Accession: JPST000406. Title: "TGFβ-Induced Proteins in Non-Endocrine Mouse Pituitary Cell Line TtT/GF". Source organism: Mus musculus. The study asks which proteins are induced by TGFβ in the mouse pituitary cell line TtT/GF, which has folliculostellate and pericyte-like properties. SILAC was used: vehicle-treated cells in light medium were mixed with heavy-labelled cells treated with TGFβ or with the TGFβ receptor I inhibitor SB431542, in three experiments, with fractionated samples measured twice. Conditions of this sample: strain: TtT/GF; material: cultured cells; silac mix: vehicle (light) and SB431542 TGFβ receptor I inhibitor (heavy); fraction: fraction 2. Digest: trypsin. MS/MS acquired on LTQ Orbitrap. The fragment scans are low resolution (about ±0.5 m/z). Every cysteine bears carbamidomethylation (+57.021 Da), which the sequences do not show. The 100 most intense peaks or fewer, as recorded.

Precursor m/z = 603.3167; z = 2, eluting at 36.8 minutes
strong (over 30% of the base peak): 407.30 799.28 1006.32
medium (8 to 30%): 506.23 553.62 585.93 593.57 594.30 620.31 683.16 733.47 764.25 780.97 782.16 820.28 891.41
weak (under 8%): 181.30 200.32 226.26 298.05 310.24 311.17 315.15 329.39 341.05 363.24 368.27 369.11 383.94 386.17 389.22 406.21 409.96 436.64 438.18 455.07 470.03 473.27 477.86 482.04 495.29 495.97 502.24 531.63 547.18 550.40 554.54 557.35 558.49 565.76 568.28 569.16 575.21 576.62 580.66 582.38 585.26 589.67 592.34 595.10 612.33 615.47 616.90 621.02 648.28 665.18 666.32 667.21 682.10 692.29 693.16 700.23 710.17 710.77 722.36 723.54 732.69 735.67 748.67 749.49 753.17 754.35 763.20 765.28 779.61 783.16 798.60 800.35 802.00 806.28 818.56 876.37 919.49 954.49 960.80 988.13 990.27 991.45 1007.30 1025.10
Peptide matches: {"AQDASLNVPER[Label:13C(6)]": "99%"}
Modifications: a heavy SILAC label on R11; Elemental formula: C43[13C]6H82N16O19; Mass error: +3.7 ppm; Matched intensity: 60%; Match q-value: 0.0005; Protein's organism: Mus musculus; Precursor neutral mass: 1204.619 Da; Residues the ladder does not order: A1-Q2, E10-R11
Annotated peaks: [(407.30, "y3"), (1006.32, "y9"), (799.28, "b8"), (820.28, "y7"), (620.31, "y5"), (782.16, "b8-NH3"), (594.30, "prec-H2O²⁺"), (506.23, "y4"), (733.47, "y6"), (891.41, "y8"), (683.16, "b7-NH3"), (386.17, "b4"), (310.24, "y2"), (568.28, "b6-H2O"), (315.15, "b3"), (700.23, "b7"), (473.27, "b5"), (455.07, "b5-H2O"), (783.16, "b8-NH3 isotope"), (1007.30, "y9 isotope"), (800.35, "b8 isotope")]